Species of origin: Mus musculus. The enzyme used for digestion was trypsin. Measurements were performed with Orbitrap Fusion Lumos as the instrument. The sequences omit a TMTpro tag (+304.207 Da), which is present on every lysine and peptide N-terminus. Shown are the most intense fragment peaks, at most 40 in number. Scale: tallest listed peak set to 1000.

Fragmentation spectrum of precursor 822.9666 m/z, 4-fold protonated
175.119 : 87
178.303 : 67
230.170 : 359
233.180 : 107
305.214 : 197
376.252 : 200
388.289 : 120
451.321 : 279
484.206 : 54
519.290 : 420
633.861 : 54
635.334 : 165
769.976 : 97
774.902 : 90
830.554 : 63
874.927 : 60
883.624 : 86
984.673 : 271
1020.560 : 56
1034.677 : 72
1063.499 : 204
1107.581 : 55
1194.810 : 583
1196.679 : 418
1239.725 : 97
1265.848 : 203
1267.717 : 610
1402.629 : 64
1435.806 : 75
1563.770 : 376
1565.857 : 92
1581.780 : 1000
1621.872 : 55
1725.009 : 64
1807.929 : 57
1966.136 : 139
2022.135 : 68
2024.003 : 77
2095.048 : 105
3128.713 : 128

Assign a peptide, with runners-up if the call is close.
1) ASGDKEAPAEGEGSEAPITKK [secure]

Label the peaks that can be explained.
{"whole tag": 305.214, "b1": 376.252, "y1": 451.321, "int PAEGE": 484.206, "b4": 635.334, "y9^2": 769.976, "y2": 883.624, "y3": 984.673, "y5": 1194.810, "b6": 1196.679, "a7": 1239.725, "y6": 1265.848, "b7": 1267.717, "b9": 1435.806, "b11": 1621.872, "y11": 1725.009, "b13": 1807.929, "y14": 2022.135, "b15": 2024.003, "b16": 2095.048}

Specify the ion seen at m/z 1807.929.
m/z 1807.929, ion b13, the first 13 residues (ASGDKEAPAEGEG), charge 1+.

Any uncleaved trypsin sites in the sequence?
2, namely after K5 and K20.